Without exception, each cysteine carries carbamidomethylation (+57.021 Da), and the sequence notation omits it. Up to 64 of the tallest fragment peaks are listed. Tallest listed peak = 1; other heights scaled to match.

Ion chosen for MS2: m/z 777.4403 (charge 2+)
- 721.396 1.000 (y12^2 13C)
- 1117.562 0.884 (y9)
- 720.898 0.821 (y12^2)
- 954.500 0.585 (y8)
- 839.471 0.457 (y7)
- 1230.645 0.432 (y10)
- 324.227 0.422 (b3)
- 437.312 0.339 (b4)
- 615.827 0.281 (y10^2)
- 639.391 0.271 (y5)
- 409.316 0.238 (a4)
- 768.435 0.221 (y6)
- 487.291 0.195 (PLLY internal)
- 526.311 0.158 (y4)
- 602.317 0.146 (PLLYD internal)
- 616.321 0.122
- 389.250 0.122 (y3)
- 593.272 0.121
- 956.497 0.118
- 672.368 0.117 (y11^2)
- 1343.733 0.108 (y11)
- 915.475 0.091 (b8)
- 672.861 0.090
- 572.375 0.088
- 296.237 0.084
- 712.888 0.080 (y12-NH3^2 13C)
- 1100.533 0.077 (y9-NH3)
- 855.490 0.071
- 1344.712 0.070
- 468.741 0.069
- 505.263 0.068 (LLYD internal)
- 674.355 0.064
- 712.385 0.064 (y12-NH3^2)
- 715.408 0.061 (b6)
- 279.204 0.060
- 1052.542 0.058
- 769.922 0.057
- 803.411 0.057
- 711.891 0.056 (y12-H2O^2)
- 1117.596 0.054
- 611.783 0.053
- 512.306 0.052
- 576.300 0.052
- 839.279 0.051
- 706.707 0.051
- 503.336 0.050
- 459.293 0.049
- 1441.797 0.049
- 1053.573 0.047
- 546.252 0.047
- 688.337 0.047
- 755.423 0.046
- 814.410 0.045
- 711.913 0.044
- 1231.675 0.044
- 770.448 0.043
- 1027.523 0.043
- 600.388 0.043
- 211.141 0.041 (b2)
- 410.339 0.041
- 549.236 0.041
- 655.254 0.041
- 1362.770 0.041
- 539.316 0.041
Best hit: IPLLYDAEIHLTR (prob. 99%)
Modified residues: none
Formula: C72H116N18O20
Calculated mass: 1552.8613 Da
Precursor mass error: +3.0 ppm
Observed mass: 1552.866 Da
Order not fixed by the main ion series: L11-R13

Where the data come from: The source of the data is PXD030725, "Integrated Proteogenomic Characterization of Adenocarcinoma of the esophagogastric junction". Organism(s): Homo sapiens. Sample conditions: material: esophagogastric junction tissue. Enzyme used for proteolysis: trypsin. For these measurements the instrument was autoflex.